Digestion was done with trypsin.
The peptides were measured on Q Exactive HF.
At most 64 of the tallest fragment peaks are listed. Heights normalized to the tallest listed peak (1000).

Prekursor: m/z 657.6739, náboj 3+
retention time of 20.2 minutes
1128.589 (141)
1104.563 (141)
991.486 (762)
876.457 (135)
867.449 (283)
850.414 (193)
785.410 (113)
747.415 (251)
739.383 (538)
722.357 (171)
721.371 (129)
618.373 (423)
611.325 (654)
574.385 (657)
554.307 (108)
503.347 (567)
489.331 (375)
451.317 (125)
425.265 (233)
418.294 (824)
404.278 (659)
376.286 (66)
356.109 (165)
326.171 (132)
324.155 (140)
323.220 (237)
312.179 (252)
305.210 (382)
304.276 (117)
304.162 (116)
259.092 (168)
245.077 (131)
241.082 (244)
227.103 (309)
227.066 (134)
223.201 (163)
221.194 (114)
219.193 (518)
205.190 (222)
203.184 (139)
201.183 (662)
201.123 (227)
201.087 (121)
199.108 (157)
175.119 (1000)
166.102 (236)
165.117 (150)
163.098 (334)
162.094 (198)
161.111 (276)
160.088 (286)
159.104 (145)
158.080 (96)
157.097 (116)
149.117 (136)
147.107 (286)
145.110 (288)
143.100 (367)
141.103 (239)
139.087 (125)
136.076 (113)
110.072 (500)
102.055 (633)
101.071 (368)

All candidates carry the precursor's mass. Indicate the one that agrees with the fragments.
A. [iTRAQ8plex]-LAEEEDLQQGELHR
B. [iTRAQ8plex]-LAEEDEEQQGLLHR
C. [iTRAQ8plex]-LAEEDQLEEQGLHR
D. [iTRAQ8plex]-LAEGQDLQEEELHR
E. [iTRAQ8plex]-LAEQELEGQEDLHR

Which one? A, [iTRAQ8plex]-LAEEEDLQQGELHR. Per candidate, the matched b and y ions number 14 for A, 8 for B, 8 for C, 7 for D and 6 for E.

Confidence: near certain, 99%
What each peak is: 175.119 -> y1, 418.294 -> b1, 991.486 -> b6, 611.325 -> y5, 102.055 -> imm. E, 739.383 -> y6, 110.072 -> imm. H, 618.373 -> b3, 305.210 -> whole tag, 489.331 -> b2, 101.071 -> imm. Q, 867.449 -> y7, 312.179 -> y2, 747.415 -> b4, 425.265 -> y3, 850.414 -> y7-NH3, 722.357 -> y6-NH3, 1104.563 -> b7, 876.457 -> b5, 721.371 -> y6-H2O, 554.307 -> y4